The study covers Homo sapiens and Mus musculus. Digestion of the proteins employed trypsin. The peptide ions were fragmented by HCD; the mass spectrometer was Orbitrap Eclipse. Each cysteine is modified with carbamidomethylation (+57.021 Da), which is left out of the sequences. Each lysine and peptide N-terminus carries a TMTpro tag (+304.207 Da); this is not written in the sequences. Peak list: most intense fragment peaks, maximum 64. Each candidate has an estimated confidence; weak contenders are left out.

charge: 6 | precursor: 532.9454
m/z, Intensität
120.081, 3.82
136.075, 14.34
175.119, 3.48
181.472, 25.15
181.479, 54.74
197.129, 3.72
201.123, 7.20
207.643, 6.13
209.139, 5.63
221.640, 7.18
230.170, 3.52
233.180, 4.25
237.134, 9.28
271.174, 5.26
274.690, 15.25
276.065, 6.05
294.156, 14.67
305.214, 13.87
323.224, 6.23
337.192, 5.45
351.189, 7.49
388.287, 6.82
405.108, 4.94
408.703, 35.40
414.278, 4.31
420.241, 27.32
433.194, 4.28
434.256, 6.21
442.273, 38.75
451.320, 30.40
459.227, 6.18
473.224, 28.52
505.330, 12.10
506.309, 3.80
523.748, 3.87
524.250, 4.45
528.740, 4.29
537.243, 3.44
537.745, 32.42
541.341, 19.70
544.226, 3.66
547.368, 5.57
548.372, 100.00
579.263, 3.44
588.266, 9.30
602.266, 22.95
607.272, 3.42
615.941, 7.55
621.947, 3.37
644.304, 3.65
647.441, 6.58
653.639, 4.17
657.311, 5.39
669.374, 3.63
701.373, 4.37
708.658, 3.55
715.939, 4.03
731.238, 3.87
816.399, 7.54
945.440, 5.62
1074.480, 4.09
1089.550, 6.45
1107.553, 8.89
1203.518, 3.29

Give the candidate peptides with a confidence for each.
HVCDEEEVEGHHTIYIGVHVPK
Certainty: 99%

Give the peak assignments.
451.320 (y(1)), 548.372 (y(2)), 274.690 (y(2)^2), 647.441 (y(3)), 715.939 (y(10)^2), 442.273 (b(1)), 221.640 (b(1)^2), 541.341 (b(2)), 271.174 (b(2)^2), 701.373 (b(3)), 351.189 (b(3)^2), 816.399 (b(4)), 408.703 (b(4)^2), 945.440 (b(5)), 473.224 (b(5)^2), 1074.480 (b(6)), 537.745 (b(6)^2), 1203.518 (b(7)), 602.266 (b(7)^2), 588.266 (b(12)^3), 621.947 (b(13)^3), 528.740 (b(6)-H2O^2), 414.278 (a(1)), 197.129 (int VP), 209.139 (int VH-CO), 237.134 (int VH), 276.065 (int CD), 294.156 (int GVH), 405.108 (int CDE), 433.194 (int GHHT), 136.075 (immonium Y), 305.214 (intact tag)